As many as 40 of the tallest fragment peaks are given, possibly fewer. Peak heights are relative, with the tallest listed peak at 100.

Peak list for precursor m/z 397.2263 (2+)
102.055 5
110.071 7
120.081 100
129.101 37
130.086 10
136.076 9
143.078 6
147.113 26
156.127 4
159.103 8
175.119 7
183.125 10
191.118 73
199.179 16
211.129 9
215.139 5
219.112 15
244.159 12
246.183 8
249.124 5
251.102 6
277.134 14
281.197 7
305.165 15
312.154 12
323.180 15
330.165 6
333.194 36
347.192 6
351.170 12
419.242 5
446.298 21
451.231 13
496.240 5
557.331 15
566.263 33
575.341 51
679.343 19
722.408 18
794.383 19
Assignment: AFEISVK (prob. 0.98)
Theoretical neutral mass: 792.4382 Da | Explained intensity: 57% | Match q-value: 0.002 | Measured neutral mass: 792.438 Da | Order taken from the database: I4-S5
Fragment annotation: 147.11: y1, 246.18: y2, 446.30: y4, 575.34: y5, 722.41: y6, 219.11: b2, 129.10: y1-H2O, 130.09: y1-NH3, 215.14: y4-NH3(2+), 557.33: y5-H2O, 191.12: a2, 312.15: EIS-H2O internal, 330.17: EIS internal, 102.06: imm. E, 120.08: imm. F

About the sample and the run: Protein cleavage by trypsin.